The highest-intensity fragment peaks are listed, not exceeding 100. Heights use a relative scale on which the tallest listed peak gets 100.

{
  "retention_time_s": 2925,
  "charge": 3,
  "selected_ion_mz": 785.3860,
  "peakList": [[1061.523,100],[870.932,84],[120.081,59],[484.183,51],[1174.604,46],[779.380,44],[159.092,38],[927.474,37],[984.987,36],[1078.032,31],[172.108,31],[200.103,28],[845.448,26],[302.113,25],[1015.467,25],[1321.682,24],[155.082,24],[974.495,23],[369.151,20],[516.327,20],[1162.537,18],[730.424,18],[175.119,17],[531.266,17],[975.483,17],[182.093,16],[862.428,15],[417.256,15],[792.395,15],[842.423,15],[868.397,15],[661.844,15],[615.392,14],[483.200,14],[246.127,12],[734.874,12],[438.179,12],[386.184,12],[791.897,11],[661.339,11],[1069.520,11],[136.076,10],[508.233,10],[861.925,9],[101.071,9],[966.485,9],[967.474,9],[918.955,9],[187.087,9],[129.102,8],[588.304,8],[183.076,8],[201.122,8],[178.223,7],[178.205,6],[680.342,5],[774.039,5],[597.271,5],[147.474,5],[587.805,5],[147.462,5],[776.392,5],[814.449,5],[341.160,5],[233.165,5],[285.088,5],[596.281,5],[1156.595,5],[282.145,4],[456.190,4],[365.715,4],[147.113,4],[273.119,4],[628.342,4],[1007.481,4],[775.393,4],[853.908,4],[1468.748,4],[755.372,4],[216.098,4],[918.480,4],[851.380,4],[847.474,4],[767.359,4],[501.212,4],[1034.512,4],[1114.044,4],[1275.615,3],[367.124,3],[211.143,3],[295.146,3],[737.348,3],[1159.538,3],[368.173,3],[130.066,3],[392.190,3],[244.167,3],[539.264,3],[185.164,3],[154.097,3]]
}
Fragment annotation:
101.071 → a1+
120.081 → immonium F
159.092 → immonium W
172.108 → a2+
175.119 → y1+
182.093 → b2-H2O+
183.076 → b2-NH3+
200.103 → b2+
201.122 → int. LS
216.098 → int. TN
273.119 → int. GTN
295.146 → int. FF
302.113 → int. WD
365.715 → y6++
368.173 → b3-H2O+
369.151 → b3-NH3+
386.184 → b3+
417.256 → y3+
483.200 → b4-H2O+
484.183 → b4-NH3+
501.212 → b4+
516.327 → y4+
531.266 → y9++
587.805 → y10++
596.281 → b5-H2O+
597.271 → b5-NH3+
615.392 → y5+
661.339 → y11++
661.844 → y11++ isotope
730.424 → y6+
734.874 → y12++
779.380 → precursor-H2O+++
791.897 → y13++
792.395 → y13++ isotope
842.423 → y14++
845.448 → y7+
861.925 → y15-H2O++
862.428 → y15-NH3++
868.397 → b8-H2O+
870.932 → y15++
918.480 → y16-H2O++
918.955 → y16-NH3++
927.474 → y16++
974.495 → y8+
975.483 → y8+ isotope
984.987 → y17++
1015.467 → b9-H2O+
1061.523 → y9+
1069.520 → y18-NH3++
1078.032 → y18++
1156.595 → y10-H2O+
1162.537 → b10-H2O+
1174.604 → y10+
1275.615 → b11-H2O+
1321.682 → y11+
1468.748 → y12+
Ranked matches:
  QAWDLGTNFFLSEDDVVNKR (confidence 99%)
Molecular formula: C105H156N28O34
Intensity explained: 82%
Bonds covered: 17 of 19
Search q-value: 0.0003

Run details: Instrument: Orbitrap Fusion ETD (fragmentation by HCD). Source: synthetic peptides.